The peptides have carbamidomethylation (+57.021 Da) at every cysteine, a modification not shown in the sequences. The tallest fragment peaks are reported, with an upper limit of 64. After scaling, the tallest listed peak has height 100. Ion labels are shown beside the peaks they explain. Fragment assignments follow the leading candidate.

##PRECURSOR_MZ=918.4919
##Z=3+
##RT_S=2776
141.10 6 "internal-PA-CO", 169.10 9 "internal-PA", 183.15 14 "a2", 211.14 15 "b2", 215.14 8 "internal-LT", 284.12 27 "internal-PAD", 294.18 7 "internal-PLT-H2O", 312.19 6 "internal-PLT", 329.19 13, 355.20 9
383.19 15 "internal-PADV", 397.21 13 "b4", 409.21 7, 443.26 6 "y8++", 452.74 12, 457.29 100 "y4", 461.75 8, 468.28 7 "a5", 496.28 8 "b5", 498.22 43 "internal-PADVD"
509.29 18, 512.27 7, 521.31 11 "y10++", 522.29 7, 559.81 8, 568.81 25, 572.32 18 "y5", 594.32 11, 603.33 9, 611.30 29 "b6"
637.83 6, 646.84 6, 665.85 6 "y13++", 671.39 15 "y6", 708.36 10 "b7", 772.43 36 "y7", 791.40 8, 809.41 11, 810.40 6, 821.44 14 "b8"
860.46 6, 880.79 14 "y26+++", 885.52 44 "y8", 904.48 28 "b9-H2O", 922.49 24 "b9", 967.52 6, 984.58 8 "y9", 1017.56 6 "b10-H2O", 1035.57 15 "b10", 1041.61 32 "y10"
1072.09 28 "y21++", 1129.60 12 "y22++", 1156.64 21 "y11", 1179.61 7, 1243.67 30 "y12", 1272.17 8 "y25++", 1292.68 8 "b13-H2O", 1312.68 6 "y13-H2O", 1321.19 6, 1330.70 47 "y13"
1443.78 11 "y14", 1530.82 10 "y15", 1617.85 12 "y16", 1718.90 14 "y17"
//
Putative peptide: IPADVDPLTITSSLSSDGVLTVN(+0.98)GPRK (fairly confident)
Modifications: deamidation on N23 | Chemical formula: C119H201N31O43 | Share of listed intensity explained: 81% | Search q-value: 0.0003 | Source protein: Alpha-crystallin B chain (CRYAB, P02511) | Protein's organism: Homo sapiens | Neutral mass: 2752.454 Da

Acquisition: The origin of the sample is Homo sapiens. Experimental condition: material: lens fiber cells; extract: urea-insoluble fraction. Proteins were proteolysed with trypsin. Acquisition: HCD on Q Exactive.